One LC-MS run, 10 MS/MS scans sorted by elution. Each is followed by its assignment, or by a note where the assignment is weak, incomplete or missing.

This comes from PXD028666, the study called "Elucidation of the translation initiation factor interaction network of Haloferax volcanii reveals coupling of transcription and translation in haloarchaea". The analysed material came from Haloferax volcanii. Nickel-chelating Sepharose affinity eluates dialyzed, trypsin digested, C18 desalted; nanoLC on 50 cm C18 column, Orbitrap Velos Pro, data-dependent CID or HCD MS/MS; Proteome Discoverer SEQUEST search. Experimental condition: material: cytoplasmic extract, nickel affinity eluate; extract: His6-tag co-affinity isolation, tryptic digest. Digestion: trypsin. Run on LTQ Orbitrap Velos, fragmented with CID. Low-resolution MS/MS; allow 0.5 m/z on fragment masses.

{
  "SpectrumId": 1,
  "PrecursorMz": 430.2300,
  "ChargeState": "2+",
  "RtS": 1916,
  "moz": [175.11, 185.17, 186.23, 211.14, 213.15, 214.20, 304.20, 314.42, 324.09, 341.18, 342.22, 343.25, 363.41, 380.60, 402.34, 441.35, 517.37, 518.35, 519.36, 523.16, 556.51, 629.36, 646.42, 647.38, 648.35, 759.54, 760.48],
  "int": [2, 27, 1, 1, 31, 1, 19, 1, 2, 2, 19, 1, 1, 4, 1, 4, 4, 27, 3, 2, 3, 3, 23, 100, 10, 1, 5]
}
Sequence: VLEVN(deam)ER 99%
Chemical formula: C36H62N10O14
Error: +0.9 ppm
Order taken from the database: E6-R7
Interpreted peaks:
185.17	a2
213.15	b2
304.20	y2
342.22	b3
441.35	b4
518.35	y4
519.36	y4 M+1
556.51	b5
629.36	y5-H2O
647.38	y5
648.35	y5 M+1
760.48	y6

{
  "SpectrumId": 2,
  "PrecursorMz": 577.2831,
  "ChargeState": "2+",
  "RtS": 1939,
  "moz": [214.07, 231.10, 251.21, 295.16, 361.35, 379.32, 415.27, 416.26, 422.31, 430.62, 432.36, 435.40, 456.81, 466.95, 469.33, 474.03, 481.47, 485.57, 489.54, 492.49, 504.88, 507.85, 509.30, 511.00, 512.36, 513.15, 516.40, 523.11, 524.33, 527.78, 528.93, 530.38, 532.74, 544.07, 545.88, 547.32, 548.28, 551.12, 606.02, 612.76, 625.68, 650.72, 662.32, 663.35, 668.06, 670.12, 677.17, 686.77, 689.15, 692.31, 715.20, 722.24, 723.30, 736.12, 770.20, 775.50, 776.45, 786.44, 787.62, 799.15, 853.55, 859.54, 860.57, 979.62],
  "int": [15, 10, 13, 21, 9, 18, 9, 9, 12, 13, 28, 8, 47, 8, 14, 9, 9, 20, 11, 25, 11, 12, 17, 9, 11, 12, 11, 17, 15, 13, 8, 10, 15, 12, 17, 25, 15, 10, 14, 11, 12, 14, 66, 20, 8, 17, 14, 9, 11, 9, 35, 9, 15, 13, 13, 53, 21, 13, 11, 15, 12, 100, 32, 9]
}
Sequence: AGLHLDN(deam)GAER 98%
Chemical formula: C47H76N16O18
Error: -0.6 ppm
Order taken from the database: A1-L3, G8-E10
Interpreted peaks:
361.35	b4-H2O
379.32	b4
415.27	y4-NH3
432.36	y4
456.81	y8^2
492.49	b5
547.32	y5
662.32	y6
663.35	y6 M+1
775.50	y7
776.45	y7 M+1
979.62	b10

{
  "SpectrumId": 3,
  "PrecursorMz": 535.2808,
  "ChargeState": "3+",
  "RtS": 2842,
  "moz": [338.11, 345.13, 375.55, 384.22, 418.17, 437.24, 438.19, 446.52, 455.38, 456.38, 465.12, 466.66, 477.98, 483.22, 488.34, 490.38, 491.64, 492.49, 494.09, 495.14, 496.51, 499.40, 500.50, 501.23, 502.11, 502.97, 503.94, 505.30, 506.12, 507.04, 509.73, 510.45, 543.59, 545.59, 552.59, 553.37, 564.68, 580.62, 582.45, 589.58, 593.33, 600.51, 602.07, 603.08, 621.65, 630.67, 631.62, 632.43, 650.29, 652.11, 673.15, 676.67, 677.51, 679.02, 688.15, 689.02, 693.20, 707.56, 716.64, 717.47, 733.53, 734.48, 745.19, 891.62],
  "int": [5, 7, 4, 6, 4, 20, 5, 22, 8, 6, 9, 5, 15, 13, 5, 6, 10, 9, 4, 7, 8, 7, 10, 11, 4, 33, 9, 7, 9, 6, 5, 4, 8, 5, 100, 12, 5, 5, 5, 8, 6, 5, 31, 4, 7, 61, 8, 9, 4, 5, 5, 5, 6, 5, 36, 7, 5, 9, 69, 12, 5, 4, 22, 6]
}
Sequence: N(deam)GGDGVVLGTGSVSGAKK 95%
Chemical formula: C66H114N20O26
Error: -0.5 ppm
Order taken from the database: G9-T10, S14-K18
Interpreted peaks:
345.13	b4
437.24	y10-H2O^2
446.52	y10^2
465.12	b11^2
477.98	y16^3
483.22	b6-H2O
490.38	y5
501.23	b6
502.11	b6 M+1
502.97	y11^2
552.59	y12^2
589.58	y6
602.07	y13^2
630.67	y14^2
688.15	y15^2
707.56	y16-H2O^2
716.64	y16^2
733.53	y8
745.19	y17^2
891.62	y10

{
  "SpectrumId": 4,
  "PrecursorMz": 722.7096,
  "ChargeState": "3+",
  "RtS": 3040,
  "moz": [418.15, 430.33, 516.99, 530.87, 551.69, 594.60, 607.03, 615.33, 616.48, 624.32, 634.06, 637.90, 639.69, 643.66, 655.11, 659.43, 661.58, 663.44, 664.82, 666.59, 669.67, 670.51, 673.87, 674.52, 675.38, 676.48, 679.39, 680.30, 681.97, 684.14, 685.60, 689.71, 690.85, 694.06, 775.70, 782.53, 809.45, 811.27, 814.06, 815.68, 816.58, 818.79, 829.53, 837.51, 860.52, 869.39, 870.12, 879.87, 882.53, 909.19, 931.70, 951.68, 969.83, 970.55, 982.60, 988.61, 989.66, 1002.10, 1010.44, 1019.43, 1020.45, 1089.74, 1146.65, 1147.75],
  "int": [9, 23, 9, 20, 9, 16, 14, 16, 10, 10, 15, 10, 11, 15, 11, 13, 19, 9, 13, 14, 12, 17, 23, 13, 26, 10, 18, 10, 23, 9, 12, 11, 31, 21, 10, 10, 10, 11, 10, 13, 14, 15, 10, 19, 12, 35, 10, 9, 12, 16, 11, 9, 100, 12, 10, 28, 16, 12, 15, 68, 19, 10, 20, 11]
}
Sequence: KVAESSMTGKGTGDVTADVLAK via the M+1 peak 99%
Chemical formula: C90H157N25O34S
Order taken from the database: K1-V2, A3-E4, M7-G9, V15-T16, V19-K22
Interpreted peaks:
430.33	y4
637.90	y13^2
666.59	y14^2 or b14-H2O^2
675.38	b14^2
775.70	b16^2
782.53	y16^2
811.27	b17^2
816.58	y8
869.39	y18^2
931.70	y9
969.83	y20^2
970.55	y10-H2O
988.61	y10
989.66	y10 M+1
1019.43	b10 or y21^2
1089.74	y11
1146.65	y12
1147.75	y12 M+1

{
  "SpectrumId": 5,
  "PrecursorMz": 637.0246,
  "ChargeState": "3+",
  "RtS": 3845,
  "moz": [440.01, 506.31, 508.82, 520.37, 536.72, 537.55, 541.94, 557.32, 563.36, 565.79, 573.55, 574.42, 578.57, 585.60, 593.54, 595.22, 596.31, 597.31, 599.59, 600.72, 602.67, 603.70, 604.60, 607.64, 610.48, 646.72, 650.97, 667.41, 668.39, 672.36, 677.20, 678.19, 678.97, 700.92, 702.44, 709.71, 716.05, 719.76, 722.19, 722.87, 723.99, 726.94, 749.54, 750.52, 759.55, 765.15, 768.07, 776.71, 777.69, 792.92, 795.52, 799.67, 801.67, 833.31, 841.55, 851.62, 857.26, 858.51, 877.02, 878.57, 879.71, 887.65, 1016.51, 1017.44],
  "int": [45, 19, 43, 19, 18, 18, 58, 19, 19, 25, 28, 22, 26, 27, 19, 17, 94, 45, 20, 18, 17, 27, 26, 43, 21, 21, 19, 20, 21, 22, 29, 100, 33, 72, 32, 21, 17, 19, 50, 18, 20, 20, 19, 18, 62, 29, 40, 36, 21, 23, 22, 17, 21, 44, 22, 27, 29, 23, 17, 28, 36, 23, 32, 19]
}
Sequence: SRLVFVGYQAQGTLGRR via the M+1 peak 65%
Interpreted peaks:
702.44	b6
726.94	y13^2
759.55	b7
776.71	y14^2
833.31	y15^2

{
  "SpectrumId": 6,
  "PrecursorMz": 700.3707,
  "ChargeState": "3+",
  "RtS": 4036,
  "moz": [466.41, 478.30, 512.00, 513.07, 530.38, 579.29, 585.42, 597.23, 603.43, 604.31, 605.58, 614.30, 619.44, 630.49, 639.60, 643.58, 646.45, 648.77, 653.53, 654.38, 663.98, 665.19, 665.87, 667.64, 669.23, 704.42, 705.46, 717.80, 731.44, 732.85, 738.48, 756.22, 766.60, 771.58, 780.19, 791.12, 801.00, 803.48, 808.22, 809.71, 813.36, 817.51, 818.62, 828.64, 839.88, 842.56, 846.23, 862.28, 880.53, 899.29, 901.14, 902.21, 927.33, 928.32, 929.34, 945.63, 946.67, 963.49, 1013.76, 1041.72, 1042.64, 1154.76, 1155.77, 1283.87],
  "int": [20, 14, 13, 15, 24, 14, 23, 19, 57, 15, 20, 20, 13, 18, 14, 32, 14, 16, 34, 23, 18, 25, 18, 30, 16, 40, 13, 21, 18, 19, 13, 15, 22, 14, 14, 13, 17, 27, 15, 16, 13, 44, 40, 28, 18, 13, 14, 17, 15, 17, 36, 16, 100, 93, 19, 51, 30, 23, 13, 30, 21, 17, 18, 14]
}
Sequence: ALRDEQGTGILQITHYQR 99%
Chemical formula: C90H147N29O29
Error: -0.8 ppm
Order taken from the database: A1-E5, Q6-L11, Q17-R18
Interpreted peaks:
466.41	y3
585.42	b5
603.43	y4
604.31	y4 M+1
704.42	y5
705.46	y5 M+1
817.51	y6
899.29	b16^2
945.63	y7
946.67	y7 M+1
1154.76	b11

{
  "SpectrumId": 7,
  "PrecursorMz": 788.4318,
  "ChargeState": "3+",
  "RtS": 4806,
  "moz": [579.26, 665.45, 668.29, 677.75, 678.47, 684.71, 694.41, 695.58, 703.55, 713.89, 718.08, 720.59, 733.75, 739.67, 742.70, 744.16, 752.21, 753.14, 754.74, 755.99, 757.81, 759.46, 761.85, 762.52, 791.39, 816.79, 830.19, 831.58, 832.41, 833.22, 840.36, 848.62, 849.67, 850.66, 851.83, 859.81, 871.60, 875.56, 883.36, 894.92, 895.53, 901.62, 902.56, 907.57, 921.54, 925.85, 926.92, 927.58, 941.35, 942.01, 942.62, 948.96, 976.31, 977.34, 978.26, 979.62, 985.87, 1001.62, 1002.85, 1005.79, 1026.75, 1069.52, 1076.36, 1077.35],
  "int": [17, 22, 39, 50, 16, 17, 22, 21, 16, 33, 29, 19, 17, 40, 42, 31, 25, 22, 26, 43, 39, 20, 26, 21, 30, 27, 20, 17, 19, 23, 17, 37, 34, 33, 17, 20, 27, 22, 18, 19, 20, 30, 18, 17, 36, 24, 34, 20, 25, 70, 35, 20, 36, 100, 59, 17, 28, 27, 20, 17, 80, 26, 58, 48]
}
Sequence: VLVVAADDGVAPQTREHVFLAR 99%
Chemical formula: C105H171N31O31
Error: -0.9 ppm
Order taken from the database: V1-L2, A5-D7, V10-A11, P12-R22
Interpreted peaks:
668.29	b7
677.75	y11^2
762.52	y13^2
791.39	y14^2
840.36	b9
848.62	y15^2
977.34	y18^2
1026.75	y19^2
1076.36	y20^2

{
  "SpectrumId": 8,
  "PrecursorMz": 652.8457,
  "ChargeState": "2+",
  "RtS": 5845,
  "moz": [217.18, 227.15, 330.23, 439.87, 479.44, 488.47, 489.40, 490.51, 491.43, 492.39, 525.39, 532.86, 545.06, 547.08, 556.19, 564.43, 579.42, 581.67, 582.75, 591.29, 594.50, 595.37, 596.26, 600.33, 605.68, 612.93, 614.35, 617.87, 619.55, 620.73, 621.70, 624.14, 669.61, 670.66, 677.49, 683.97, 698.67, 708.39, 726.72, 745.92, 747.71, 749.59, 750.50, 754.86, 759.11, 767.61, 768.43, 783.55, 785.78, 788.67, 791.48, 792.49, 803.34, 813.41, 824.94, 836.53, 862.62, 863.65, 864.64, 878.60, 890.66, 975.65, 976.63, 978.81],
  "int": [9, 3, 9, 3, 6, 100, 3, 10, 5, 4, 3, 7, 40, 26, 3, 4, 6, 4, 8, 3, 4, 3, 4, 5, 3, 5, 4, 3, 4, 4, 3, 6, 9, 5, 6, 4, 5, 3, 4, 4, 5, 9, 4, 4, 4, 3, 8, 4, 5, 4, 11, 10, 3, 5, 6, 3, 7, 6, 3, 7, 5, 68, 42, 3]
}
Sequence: SEIPELGSFAVR 99%
Chemical formula: C58H93N15O19
Error: -0.3 ppm
Order taken from the database: S1-E2, F9-R12
Interpreted peaks:
217.18	b2
330.23	b3
488.47	y9^2
492.39	y4
545.06	y10^2
579.42	y5
669.61	b6
708.39	b7-H2O
749.59	y7
750.50	y7 M+1
813.41	b8
878.60	y8
975.65	y9
976.63	y9 M+1

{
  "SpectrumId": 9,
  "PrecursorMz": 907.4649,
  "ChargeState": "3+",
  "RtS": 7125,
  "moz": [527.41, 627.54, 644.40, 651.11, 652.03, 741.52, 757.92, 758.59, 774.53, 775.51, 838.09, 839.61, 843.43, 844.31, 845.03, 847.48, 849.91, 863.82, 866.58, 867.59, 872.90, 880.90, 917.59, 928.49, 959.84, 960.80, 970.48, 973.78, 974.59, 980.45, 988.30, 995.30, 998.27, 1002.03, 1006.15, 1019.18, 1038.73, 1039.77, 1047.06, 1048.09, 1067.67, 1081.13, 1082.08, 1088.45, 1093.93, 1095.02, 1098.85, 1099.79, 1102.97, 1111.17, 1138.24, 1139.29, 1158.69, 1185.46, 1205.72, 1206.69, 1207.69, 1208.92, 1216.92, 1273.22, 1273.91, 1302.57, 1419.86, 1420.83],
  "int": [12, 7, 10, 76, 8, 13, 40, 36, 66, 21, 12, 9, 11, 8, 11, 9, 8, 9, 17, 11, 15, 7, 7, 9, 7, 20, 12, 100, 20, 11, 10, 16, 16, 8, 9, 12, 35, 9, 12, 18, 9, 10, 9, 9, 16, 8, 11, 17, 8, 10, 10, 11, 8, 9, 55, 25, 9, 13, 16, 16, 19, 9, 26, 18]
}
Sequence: MRVQESYPVDVDAIRADFPILER via the M+1 peak 85% / MRVQ(deam)ESYPVDVDAIRADFPILER 5%
Deamidation and a 13C precursor both add about 1 Da.
Chemical formula: C120H191N33O37S
Order taken from the database: V3-E5, Y7-D10, V11-D12, A13-R15, A16-D17, P19-L21
Interpreted peaks, taking the likeliest candidate:
627.54	y5
644.40	b5
651.11	y11^2
757.92	y13^2
774.53	y6
775.51	y6 M+1
863.82	y22^3
880.90	b15^2
960.80	y8
973.78	b17^2
995.30	y17^2
1038.73	y18^2
1047.06	b18^2
1099.79	y9-NH3
1205.72	b10
1206.69	b10 M+1
1208.92	b21^2
1216.92	y21^2
1273.22	b22^2
1419.86	b12
1420.83	b12 M+1

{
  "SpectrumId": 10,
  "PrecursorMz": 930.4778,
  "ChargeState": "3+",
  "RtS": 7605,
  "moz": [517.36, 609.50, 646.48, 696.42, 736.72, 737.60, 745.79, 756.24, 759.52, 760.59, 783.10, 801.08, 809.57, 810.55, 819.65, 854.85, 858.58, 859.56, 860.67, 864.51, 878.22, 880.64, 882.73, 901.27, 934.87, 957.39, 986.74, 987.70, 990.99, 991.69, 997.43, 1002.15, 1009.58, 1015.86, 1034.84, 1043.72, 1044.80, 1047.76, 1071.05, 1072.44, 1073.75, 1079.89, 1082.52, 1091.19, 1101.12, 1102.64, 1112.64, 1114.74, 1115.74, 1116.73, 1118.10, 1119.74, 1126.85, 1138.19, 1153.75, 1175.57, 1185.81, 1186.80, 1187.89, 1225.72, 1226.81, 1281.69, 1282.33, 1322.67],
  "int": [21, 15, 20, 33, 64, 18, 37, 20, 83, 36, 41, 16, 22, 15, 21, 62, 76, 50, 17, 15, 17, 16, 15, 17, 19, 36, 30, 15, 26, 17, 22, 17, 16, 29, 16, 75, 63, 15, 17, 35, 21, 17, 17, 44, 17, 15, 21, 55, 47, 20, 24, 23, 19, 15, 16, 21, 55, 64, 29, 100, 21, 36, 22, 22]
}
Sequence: ILEQELRDDIPTDELEALSGYLEK 90%
Chemical formula: C122H197N29O45
Error: +3.5 ppm
Order taken from the database: E3-Q4, E5-D8, T12-L15, Y21-K24
Interpreted peaks:
609.50	y5
696.42	y6
783.10	y14^2
809.57	y7
810.55	y7 M+1
864.51	b7-H2O
880.64	y8
990.99	b17^2
997.43	b8
1009.58	y9
1047.76	b18^2
1091.19	b19^2
1112.64	b9
1119.74	b20^2
1153.75	y20^2
1225.72	b10
1226.81	b10 M+1
1282.33	y22^2
1322.67	b11